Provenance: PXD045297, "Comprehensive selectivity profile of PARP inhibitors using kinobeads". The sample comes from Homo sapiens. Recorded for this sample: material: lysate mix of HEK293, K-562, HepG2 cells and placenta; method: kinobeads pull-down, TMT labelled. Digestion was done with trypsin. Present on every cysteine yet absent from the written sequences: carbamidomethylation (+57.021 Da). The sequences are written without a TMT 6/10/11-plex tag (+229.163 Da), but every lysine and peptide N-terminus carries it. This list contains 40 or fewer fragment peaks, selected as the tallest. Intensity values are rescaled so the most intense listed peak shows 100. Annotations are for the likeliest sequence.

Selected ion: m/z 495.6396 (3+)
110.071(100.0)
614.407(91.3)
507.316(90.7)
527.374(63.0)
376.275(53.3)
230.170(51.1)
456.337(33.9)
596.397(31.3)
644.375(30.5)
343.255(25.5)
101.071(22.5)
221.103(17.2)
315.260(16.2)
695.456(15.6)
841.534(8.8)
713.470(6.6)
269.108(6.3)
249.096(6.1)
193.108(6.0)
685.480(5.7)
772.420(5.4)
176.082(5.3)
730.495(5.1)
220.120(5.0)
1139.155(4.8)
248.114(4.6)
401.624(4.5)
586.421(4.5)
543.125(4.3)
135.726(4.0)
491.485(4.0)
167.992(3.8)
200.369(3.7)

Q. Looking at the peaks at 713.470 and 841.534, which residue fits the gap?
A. That is a gap of 128.064, so it matches glutamine (Q) (residue mass 128.059).

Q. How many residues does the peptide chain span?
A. A total of 9 residues.

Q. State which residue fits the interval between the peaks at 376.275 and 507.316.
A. The spacing comes out at 131.041. That corresponds to methionine (M), residue mass 131.040.

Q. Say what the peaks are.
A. y1 376.275, y2 507.316, y3 644.375, b1 343.255, b2 456.337, b3 527.374, b4 614.407, b5 713.470, b6 841.534, b4-H2O 596.397, a1 315.260, a5 685.480, int HM 269.108, immonium Q 101.071, immonium H 110.071, whole tag 230.170

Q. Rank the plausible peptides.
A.
1. ILASVQHMK (0.99)

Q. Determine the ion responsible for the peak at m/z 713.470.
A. m/z 713.470 represents b5, namely the first 5 residues (ILASV), charge 1+.